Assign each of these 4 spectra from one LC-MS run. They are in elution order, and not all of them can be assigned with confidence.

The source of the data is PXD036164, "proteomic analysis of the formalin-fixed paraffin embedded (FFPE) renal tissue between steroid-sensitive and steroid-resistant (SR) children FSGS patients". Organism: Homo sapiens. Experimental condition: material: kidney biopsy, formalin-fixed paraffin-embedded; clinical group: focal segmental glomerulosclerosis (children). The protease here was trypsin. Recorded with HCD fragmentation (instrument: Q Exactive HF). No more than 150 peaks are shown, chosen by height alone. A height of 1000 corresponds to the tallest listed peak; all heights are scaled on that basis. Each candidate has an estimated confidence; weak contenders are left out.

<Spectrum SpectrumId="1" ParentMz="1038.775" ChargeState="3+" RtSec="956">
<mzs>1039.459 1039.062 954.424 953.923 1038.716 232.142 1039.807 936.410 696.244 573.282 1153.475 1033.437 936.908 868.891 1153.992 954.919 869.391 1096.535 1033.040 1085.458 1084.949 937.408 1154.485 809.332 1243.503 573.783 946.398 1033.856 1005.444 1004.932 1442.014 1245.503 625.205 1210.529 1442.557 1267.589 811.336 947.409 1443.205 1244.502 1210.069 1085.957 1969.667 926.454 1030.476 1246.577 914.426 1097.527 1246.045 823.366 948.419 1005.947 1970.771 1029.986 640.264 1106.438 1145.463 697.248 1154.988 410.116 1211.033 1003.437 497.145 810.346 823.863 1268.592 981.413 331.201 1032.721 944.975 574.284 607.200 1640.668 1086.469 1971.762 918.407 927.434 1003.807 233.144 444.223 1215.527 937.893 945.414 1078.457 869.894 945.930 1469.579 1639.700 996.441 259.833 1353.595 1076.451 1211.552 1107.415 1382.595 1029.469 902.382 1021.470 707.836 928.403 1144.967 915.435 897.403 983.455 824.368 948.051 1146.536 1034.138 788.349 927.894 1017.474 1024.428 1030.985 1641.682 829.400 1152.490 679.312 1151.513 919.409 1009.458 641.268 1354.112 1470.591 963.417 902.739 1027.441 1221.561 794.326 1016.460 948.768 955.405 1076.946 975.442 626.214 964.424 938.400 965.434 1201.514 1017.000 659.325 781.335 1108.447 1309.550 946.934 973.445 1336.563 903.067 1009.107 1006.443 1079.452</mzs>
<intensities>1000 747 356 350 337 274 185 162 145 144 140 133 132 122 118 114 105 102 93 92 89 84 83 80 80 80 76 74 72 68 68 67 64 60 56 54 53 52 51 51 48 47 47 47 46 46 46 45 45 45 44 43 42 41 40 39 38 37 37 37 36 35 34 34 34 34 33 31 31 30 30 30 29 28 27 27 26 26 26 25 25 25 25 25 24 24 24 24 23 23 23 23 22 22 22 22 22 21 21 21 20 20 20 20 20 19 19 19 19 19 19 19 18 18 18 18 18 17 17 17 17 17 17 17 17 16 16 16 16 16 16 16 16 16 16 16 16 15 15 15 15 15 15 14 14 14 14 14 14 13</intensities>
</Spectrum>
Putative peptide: C[+39.9949]EHSQALHC[+57.0215]HPEAC[+57.0215]GPDATC[+57.0215]VNRPDGR
Probability: 70%
Competing matches: none of these, 30%
Fragment annotation:
y2	232.142
y4	444.223
y8	973.445
y10^2+	573.282
y12^2+	679.312
y13^2+	707.836
y15^2+	823.366
y17^2+	936.410
y18^2+	1004.932
y19^2+	1084.949
y20^2+	1153.475
y23^2+	1309.550
b3	410.116
b4	497.145
b5	625.205
b6	696.244
b7	809.332
b8	946.398
b9	1106.438
b10	1243.503
b12	1469.579
y17-17^2+	927.894
y18-17^2+	996.441
y19-17^2+	1076.451
y20-17^2+	1144.967
y21-17^2+	1201.514
b5-18	607.200
a7	781.335
y2 isotope	233.144
y10^2+ isotope	573.783
y10^2+ 2nd isotope	574.284
b5 isotope	626.214
b6 isotope	697.248
y15^2+ isotope	823.863
y15^2+ 2nd isotope	824.368
y17-17^2+ isotope	928.403
y17^2+ isotope	936.908
y17^2+ 2nd isotope	937.408
b8 isotope	947.409
b8 2nd isotope	948.419
y19-17^2+ isotope	1076.946
y19^2+ isotope	1085.458
y19^2+ 2nd isotope	1085.957
y20-17^2+ isotope	1145.463
b10 isotope	1244.502
b10 2nd isotope	1245.503
b12 isotope	1470.591

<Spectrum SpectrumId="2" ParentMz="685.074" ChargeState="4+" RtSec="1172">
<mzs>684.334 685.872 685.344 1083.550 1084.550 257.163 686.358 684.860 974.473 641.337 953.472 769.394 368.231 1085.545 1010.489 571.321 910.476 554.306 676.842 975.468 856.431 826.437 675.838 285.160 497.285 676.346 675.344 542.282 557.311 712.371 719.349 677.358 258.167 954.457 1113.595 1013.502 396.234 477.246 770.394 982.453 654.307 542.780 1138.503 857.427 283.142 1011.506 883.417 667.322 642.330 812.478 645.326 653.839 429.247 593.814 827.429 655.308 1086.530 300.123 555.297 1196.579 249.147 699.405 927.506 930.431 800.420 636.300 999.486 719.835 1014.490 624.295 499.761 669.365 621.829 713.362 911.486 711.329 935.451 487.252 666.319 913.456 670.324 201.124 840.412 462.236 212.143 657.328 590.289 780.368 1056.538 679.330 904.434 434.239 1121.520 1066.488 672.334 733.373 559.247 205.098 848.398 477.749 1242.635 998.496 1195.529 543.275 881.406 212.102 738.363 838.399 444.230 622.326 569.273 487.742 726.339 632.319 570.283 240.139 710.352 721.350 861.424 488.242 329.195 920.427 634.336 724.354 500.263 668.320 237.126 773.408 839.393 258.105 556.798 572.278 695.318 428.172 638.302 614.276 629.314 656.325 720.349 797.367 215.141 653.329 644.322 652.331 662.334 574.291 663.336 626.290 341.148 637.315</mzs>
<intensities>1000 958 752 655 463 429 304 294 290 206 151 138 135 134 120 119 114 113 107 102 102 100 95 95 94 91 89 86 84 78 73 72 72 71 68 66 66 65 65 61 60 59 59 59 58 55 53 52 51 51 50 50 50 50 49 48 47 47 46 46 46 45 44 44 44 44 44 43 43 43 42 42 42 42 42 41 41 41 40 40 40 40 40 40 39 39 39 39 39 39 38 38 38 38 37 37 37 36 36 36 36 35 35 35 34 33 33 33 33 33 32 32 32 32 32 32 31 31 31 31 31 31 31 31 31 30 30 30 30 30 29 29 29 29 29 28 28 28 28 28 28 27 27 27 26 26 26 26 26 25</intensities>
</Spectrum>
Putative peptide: GFSGLQGP[+15.9949]P[+15.9949]GP[+15.9949]P[+15.9949]GSP[+15.9949]GEQGPSGASGPAGPR
Probability: 35%
Competing matches: none of these, 65%
Fragment annotation:
y3	329.195
y5	497.285
y5^2+	249.147
y6	554.306
y7	641.337
y8	712.371
y9	769.394
y10	856.431
y11	953.472
y11^2+	477.246
y12	1010.489
y16^2+	719.349
y20^2+	904.434
y25^2+	1138.503
b2	205.098
b5	462.236
b6	590.289
b10	930.431
y11-18	935.451
y13-17	1121.520
y15-17^2+	654.307
b5-18	444.230
b6-18	572.278
b7-18	629.314
b13-18	1195.529
a5	434.239
int QGP	283.142
int GP[+15.9949]P[+15.9949]G	341.148
y11^2+ isotope	477.749
y9 isotope	770.394
y10 isotope	857.427

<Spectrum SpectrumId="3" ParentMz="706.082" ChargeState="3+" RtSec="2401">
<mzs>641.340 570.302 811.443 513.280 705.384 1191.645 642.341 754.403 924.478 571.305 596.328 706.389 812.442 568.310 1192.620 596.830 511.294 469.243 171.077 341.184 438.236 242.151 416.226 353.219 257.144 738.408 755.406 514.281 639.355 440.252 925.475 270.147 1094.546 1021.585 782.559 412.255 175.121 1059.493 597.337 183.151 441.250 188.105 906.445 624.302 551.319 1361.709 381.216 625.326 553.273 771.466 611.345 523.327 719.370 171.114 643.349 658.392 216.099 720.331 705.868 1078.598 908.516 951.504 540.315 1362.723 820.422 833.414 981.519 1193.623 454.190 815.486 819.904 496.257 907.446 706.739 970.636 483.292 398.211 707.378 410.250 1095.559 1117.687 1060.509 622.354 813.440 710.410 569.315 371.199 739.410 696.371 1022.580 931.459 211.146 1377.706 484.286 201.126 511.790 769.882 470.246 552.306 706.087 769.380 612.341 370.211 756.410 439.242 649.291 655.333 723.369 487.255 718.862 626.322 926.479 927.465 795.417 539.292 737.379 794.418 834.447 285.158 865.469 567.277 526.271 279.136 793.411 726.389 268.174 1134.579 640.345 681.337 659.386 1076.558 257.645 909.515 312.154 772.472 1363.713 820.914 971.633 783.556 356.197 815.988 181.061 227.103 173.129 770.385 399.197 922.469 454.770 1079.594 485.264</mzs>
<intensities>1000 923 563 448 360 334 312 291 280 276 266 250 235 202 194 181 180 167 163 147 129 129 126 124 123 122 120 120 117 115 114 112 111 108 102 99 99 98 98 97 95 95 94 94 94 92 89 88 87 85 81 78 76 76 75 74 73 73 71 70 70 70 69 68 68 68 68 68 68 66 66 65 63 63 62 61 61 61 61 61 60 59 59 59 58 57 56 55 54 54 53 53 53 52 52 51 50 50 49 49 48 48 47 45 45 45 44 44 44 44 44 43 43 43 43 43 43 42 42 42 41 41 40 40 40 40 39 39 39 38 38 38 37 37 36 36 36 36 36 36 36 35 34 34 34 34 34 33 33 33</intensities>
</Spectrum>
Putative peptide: NTK[+14.0157]EPPLSLTIHLTSPVVR
Probability: 30%
Competing matches: NTKE[+14.0157]PPLSLTIHLTSPVVR, 10%; none of these, 60%
These differ only in where the modification sits.
Fragment annotation, taking the likeliest candidate:
y1	175.121
y6	658.392
y7	771.466
y8	908.516
y8^2+	454.770
y15^2+	815.486
b2	216.099
b4	487.255
b6^2+	341.184
b8^2+	441.250
y5-17	540.315
b4-18	469.243
b5-17	567.277
b10-17	1078.598
b10-18^2+	539.292
b11-17	1191.645
b11-17^2+	596.328
a2	188.105
b4-18 isotope	470.246
b11-17^2+ isotope	596.830
b11-17^2+ 2nd isotope	597.337
y7 isotope	772.472
y15^2+ isotope	815.988
y8 isotope	909.515
b10-17 isotope	1079.594

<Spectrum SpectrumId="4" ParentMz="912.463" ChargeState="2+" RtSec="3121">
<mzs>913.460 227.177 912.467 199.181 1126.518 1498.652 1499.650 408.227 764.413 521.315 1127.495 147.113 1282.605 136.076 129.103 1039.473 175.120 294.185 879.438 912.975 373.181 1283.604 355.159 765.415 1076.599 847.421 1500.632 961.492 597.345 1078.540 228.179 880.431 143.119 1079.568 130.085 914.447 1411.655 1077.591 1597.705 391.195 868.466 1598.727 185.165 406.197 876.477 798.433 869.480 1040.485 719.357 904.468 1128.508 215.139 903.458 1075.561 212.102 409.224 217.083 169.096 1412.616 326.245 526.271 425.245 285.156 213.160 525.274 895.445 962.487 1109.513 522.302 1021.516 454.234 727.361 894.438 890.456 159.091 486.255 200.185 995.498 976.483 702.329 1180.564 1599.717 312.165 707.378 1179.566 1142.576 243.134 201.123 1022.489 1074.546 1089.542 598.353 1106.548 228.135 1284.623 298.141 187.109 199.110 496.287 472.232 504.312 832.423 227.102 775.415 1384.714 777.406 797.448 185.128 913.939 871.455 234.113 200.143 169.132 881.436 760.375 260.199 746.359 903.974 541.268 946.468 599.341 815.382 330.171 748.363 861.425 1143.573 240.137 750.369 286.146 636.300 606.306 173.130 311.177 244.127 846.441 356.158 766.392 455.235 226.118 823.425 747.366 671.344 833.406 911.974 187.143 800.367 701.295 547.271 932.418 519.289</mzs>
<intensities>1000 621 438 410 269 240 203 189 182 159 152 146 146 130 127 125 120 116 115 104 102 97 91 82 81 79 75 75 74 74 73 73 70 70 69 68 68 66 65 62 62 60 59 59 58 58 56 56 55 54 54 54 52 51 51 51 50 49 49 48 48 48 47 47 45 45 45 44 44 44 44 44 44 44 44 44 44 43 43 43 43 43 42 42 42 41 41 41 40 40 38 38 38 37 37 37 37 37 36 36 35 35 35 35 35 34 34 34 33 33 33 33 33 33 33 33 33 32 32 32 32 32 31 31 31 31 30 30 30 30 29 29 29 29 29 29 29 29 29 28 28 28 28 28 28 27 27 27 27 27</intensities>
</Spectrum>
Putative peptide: LLVSEK[+27.9949]SC[+57.0215]DGWLNFK
Probability: 90%
Fragment annotation:
y1	147.113
y2	294.185
y3	408.227
y4	521.315
y5	707.378
y6	764.413
y7	879.438
y8	1039.473
y9	1126.518
y10	1282.605
y11	1411.655
y12	1498.652
y13	1597.705
b2	227.177
b3	326.245
y1-18	129.103
y1-17	130.085
y3-17	391.195
y7-18	861.425
a2	199.181
p-18^2+	903.458
int VS-18	169.096
int LV-28	185.165
int VS	187.109
int LN-28	200.143
int LV	213.160
int SE	217.083
int LN	228.135
imm. W	159.091
a2 isotope	200.185
b2 isotope	228.179
y6 isotope	765.415
y8 isotope	1040.485
y10 isotope	1283.604
y12 isotope	1499.650